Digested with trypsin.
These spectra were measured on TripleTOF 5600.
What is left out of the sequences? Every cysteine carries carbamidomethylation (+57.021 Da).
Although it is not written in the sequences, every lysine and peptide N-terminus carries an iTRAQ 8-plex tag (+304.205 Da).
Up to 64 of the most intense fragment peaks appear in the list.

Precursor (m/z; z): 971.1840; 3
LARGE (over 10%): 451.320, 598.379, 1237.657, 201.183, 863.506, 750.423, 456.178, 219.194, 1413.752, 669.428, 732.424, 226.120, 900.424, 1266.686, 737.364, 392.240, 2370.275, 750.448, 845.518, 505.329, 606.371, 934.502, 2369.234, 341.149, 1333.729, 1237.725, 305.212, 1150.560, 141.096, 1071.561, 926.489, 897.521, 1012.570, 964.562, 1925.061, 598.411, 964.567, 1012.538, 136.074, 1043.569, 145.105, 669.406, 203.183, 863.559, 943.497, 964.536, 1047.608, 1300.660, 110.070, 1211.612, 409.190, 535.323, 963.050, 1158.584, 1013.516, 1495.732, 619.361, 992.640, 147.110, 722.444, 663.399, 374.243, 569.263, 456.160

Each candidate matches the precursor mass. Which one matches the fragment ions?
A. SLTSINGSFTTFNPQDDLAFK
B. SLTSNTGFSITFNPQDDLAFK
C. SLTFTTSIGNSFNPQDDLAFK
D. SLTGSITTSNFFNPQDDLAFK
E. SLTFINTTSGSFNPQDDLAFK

Candidate D: SLTGSITTSNFFNPQDDLAFK. Matched b and y ions stand at 10 for A, 10 for B, 10 for C, 15 for D and 10 for E.

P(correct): 0.99
Interpreted peaks: 226.120 (internal PQ); 305.212 (intact tag); 392.240 (b1); 409.190 (internal NFF); 451.320 (y1); 505.329 (b2); 598.379 (y2); 606.371 (b3); 663.399 (b4); 669.428 (y3); 732.424 (b5-H2O); 750.423 (b5); 845.518 (b6-H2O); 863.506 (b6); 897.521 (y5); 964.562 (b7); 1012.570 (y6); 1047.608 (b8-H2O); 1237.657 (y8); 1266.686 (b10); 1333.729 (y9-H2O); 1413.752 (b11)
Another precursor seems to contribute: MVAAGAEHSAAITEDGVLYGWGWGR, charge 3, m/z 970.16; its peaks: 535.323 (b2); 934.502 (b7); 1071.561 (b8); 1158.584 (b9); 1300.660 (b11)